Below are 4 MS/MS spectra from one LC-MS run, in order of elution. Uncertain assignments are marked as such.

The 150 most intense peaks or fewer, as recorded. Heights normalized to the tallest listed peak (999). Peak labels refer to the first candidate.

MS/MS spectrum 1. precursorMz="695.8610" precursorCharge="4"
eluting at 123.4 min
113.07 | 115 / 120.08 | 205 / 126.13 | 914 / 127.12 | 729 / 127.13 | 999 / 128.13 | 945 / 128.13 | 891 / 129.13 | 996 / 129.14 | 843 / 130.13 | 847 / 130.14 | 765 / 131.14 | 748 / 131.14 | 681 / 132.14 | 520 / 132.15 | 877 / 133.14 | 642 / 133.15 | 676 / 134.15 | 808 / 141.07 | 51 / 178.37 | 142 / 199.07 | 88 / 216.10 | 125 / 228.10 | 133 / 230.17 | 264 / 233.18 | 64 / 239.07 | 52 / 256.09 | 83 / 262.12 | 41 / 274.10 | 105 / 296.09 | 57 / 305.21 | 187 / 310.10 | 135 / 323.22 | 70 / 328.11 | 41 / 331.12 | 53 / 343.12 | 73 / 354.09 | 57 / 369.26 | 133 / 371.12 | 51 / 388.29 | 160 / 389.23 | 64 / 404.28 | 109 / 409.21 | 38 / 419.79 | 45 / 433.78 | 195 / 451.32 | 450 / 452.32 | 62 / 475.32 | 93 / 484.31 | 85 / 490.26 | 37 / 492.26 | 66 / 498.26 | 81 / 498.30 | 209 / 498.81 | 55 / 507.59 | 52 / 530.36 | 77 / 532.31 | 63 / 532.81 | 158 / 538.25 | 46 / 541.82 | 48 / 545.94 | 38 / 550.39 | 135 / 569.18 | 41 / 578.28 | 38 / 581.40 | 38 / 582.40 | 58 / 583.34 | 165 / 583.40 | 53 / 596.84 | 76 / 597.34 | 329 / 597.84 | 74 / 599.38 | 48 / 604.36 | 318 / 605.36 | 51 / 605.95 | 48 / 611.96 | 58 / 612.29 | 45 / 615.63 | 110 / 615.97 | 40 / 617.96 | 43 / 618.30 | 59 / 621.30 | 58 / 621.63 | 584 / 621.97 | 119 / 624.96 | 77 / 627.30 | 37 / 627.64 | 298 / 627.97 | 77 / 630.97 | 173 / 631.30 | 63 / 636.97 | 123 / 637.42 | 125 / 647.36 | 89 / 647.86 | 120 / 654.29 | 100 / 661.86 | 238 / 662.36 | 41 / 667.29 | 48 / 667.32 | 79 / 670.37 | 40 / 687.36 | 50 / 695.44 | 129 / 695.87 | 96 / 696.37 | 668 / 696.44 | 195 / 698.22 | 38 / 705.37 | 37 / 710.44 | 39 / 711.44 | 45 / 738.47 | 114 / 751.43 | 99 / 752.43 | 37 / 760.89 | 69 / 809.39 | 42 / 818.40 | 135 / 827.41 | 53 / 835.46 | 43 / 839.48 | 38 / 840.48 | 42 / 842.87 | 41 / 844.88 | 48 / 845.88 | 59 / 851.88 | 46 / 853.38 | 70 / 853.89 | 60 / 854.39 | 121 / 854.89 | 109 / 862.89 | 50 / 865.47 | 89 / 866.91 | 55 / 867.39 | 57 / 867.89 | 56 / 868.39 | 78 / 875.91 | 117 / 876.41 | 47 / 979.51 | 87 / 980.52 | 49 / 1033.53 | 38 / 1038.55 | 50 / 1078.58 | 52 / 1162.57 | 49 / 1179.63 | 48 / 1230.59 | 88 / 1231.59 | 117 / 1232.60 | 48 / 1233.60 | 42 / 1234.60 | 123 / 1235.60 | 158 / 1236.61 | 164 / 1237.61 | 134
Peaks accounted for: y1 = 451.32, y2 = 550.39, y3 = 637.42, y4 = 738.47, b1 = 404.28, b2 = 475.32, b3 = 604.36, b4 = 751.43, b5 = 865.47, b6 = 979.51, b7 = 1078.58, b8 = 1179.63, imm. F = 120.08, cleaved tag = 305.21, reporter ion = 126.13, reporter ion = 127.12, reporter ion = 127.13, reporter ion = 128.13, reporter ion = 128.13, reporter ion = 129.13, reporter ion = 129.14, reporter ion = 130.13, reporter ion = 130.14, reporter ion = 131.14, reporter ion = 131.14, reporter ion = 132.14, reporter ion = 132.15, reporter ion = 133.14, reporter ion = 133.15, reporter ion = 134.15, y1 13C = 452.32, b3 13C = 605.36, b4 13C = 752.43, b6 13C = 980.52
ID: [TMTpro]-VAEFNNVTPLS[Phospho]EEEVTSVK[TMTpro]
Certainty: moderate, 75%
Close rivals: [TMTpro]-VAEFNNVT[Phospho]PLSEEEVTSVK[TMTpro] (very weak, 20%)
The doubt is over which residue is modified.

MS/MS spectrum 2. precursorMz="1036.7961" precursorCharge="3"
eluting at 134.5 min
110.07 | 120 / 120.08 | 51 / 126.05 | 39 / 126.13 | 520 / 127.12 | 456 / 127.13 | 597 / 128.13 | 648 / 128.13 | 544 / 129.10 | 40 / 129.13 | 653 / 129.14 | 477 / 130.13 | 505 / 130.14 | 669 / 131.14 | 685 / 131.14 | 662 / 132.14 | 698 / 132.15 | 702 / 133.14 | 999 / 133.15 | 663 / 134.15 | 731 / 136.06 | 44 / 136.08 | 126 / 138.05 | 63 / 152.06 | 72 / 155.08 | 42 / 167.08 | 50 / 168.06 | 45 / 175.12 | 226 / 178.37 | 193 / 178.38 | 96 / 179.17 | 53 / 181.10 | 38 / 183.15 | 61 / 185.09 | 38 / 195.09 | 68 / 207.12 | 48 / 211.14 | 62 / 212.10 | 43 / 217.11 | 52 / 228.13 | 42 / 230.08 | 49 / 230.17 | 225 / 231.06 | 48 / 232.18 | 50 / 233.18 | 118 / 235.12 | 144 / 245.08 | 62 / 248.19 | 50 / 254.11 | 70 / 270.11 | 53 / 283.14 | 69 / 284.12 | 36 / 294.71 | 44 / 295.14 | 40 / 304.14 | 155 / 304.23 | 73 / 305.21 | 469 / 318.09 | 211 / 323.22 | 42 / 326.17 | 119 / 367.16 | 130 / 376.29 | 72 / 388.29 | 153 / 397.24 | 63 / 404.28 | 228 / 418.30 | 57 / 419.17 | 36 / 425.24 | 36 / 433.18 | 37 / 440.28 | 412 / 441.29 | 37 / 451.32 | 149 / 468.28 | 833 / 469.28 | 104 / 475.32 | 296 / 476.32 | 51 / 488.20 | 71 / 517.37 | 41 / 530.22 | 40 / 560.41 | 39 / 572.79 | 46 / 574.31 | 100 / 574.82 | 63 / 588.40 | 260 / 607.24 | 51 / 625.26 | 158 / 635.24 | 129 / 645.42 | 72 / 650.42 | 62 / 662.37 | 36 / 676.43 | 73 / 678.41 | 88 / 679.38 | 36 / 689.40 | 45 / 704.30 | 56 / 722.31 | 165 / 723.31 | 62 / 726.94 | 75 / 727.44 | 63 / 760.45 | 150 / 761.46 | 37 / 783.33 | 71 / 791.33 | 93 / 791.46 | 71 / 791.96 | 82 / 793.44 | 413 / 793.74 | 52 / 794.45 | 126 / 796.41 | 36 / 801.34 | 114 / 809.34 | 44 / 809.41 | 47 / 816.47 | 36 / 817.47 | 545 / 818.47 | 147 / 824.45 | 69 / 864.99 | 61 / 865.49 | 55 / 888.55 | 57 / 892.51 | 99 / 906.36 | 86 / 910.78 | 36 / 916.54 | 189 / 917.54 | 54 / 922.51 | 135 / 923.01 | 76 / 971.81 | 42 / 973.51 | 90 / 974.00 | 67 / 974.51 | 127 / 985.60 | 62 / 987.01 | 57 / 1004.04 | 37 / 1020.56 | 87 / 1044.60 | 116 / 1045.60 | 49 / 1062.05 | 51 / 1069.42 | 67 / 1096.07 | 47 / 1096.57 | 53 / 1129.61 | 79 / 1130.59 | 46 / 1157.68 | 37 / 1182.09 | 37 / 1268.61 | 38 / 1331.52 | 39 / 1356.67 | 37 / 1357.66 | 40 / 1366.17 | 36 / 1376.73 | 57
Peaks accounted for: b1 = 468.28, b3 = 678.41, b4 = 793.44, b5 = 892.51, b6 = 1020.56, b7^2 = 726.94, b8^2 = 791.46, b9^2 = 864.99, b10^2 = 922.51, b11^2 = 1004.04, y3-H3PO4 = 318.09, y5-H3PO4 = 488.20, y6-H3PO4 = 625.26, y7-H3PO4 = 722.31, b13-H3PO4^2 = 1096.07, a1 = 440.28, a3 = 650.42, int PLD = 326.17, int PLDV = 425.24, int K[TMTpro]EFD = 824.45, int PLDVQK[TMTpro] = 985.60, imm. H = 110.07, imm. F = 120.08, imm. Y = 136.08, cleaved tag = 305.21, reporter ion = 126.13, reporter ion = 127.12, reporter ion = 127.13, reporter ion = 128.13, reporter ion = 128.13, reporter ion = 129.13, reporter ion = 129.14, reporter ion = 130.13, reporter ion = 130.14, reporter ion = 131.14, reporter ion = 131.14, reporter ion = 132.14, reporter ion = 132.15, reporter ion = 133.14, reporter ion = 133.15, reporter ion = 134.15, a1 13C = 441.29, b1 13C = 469.28, y7-H3PO4 13C = 723.31, b7^2 13C = 727.44, b8^2 13C = 791.96, b4 13C = 794.45, b9^2 13C = 865.49, b10^2 13C = 923.01, b13-H3PO4^2 13C = 1096.57
ID: [TMTpro]-YPLDVQK[TMTpro]EFDYDS[Phospho]PHGLDS[Phospho]D
Certainty: weak, 60%
Close rivals: [TMTpro]-YPLDVQK[TMTpro]EFDY[Phospho]DSPHGLDS[Phospho]D (very weak, 35%)
The doubt is over which residue is modified.

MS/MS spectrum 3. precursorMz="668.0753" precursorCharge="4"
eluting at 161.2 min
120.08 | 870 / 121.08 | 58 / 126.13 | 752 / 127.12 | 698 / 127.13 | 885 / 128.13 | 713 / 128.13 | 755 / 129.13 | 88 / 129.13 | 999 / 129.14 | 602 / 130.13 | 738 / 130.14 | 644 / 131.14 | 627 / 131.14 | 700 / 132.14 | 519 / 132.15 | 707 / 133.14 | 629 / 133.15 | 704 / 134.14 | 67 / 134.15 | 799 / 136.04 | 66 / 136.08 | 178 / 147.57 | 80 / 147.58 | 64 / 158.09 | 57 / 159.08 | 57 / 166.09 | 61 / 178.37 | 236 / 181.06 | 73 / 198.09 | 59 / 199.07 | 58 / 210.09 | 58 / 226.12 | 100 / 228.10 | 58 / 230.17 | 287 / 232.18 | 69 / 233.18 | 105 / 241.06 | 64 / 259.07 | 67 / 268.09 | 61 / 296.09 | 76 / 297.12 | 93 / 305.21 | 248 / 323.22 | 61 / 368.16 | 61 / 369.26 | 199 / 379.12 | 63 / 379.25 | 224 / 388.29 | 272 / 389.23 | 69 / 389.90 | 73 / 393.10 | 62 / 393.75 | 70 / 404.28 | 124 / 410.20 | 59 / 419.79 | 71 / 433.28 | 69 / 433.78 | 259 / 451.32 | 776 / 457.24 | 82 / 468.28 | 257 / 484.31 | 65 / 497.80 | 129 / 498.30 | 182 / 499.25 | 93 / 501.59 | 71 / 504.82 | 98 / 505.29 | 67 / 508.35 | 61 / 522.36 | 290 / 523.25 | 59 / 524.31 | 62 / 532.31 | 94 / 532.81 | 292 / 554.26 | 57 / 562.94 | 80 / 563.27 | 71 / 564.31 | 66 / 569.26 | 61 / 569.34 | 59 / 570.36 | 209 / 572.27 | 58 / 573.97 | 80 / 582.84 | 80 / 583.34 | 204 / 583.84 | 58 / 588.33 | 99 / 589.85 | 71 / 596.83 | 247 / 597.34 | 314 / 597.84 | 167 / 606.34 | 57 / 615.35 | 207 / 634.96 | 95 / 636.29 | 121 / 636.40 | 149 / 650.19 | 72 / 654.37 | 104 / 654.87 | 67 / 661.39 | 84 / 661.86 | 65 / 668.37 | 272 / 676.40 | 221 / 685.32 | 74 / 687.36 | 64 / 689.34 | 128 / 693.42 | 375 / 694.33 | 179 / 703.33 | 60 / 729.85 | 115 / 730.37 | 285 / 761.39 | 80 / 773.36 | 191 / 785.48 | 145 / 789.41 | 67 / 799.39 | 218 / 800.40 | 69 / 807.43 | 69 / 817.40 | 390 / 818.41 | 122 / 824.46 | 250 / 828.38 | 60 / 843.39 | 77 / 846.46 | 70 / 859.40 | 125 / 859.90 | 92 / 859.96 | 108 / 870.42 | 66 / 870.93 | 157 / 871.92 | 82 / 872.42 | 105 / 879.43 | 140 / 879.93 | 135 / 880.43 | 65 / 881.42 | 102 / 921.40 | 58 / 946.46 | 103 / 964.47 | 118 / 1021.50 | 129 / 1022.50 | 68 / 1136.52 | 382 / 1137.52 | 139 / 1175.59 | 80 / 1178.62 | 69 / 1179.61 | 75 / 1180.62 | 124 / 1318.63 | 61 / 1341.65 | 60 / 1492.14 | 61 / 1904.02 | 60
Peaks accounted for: y1 = 451.32, y2 = 522.36, y3 = 636.40, y4 = 693.42, y5 = 824.46, y8 = 1175.59, b1 = 468.28, b2 = 615.35, b3 = 730.37, b4 = 817.40, b5 = 964.47, b6 = 1021.50, b7 = 1136.52, y4-NH3 = 676.40, y5-NH3 = 807.43, y11-H3PO4^2 = 661.86, b2-H2O = 597.34, b4-H2O = 799.39, b5-H2O = 946.46, b9-H2O = 1318.63, a4 = 789.41, imm. F = 120.08, imm. Y = 136.08, cleaved tag = 305.21, reporter ion = 126.13, reporter ion = 127.12, reporter ion = 127.13, reporter ion = 128.13, reporter ion = 128.13, reporter ion = 129.13, reporter ion = 129.13, reporter ion = 129.14, reporter ion = 130.13, reporter ion = 130.14, reporter ion = 131.14, reporter ion = 131.14, reporter ion = 132.14, reporter ion = 132.15, reporter ion = 133.14, reporter ion = 133.15, reporter ion = 134.14, reporter ion = 134.15, imm. F 13C = 121.08, b4-H2O 13C = 800.40, b4 13C = 818.41, b6 13C = 1022.50, b7 13C = 1137.52
ID: [TMTpro]-YFDSFGDLSSAS[Phospho]AIMGNAK[TMTpro]
Certainty: very weak, 35%
Close rivals: [TMTpro]-YFDSFGDLSS[Phospho]ASAIMGNAK[TMTpro] (very weak, 35%); [TMTpro]-YFDSFGDLS[Phospho]SASAIMGNAK[TMTpro] (very weak, 25%)
The doubt is over which residue is modified.

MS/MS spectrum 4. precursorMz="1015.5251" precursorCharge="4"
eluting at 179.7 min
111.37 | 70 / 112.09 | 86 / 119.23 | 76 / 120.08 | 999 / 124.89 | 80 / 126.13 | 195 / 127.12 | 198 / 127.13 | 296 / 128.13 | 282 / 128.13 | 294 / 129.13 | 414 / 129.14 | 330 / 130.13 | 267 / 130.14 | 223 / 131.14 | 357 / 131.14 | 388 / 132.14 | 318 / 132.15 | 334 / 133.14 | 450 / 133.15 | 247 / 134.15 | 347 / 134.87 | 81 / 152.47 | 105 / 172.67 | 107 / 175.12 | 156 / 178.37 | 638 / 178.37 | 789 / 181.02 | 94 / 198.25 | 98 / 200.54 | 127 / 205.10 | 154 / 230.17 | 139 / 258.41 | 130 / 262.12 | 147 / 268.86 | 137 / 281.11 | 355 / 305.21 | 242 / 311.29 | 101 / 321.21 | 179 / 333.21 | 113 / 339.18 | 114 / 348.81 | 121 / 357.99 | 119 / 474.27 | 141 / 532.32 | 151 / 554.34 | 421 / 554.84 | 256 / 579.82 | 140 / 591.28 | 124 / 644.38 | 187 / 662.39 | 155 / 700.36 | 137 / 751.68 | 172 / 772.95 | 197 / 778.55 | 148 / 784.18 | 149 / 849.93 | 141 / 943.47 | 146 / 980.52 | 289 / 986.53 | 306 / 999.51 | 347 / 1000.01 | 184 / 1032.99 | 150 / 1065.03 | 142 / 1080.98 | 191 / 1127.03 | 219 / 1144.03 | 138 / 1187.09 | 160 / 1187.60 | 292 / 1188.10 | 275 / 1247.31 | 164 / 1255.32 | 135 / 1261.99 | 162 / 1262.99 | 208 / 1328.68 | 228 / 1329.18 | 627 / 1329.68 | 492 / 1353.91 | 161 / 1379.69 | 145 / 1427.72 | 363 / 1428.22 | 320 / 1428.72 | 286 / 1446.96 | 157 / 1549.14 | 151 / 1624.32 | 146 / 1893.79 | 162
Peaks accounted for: y1 = 175.12, y4 = 474.27, y6 = 700.36, y15^2 = 849.93, y18^2 = 999.51, y21^2 = 1187.09, y24^2 = 1328.68, y26^2 = 1427.72, b5-H3PO4^2 = 554.34, imm. R-NH3 = 112.09, imm. F = 120.08, cleaved tag = 305.21, reporter ion = 126.13, reporter ion = 127.12, reporter ion = 127.13, reporter ion = 128.13, reporter ion = 128.13, reporter ion = 129.13, reporter ion = 129.14, reporter ion = 130.13, reporter ion = 130.14, reporter ion = 131.14, reporter ion = 131.14, reporter ion = 132.14, reporter ion = 132.15, reporter ion = 133.14, reporter ion = 133.15, reporter ion = 134.15, b5-H3PO4^2 13C = 554.84, y18^2 13C = 1000.01, y21^2 13C = 1187.60, y21^2 13C2 = 1188.10, y24^2 13C = 1329.18, y24^2 13C2 = 1329.68, y26^2 13C = 1428.22, y26^2 13C2 = 1428.72
ID: [TMTpro]-AEK[TMTpro]TS[Phospho]PTPSVFVELGEEELEAVTARPEAVER
Certainty: strong, 85%

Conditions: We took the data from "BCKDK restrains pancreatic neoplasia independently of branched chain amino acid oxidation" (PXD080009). Taxonomy: Mus musculus. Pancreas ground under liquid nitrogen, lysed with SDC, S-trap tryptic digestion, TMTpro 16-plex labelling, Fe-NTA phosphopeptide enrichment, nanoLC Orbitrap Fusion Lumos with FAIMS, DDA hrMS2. Conditions of this sample: material: pancreas tissue; extract: phosphopeptide enrichment (Fe-NTA). The peptides result from digestion with trypsin. Acquisition details: instrument Orbitrap Fusion Lumos, fragmentation HCD.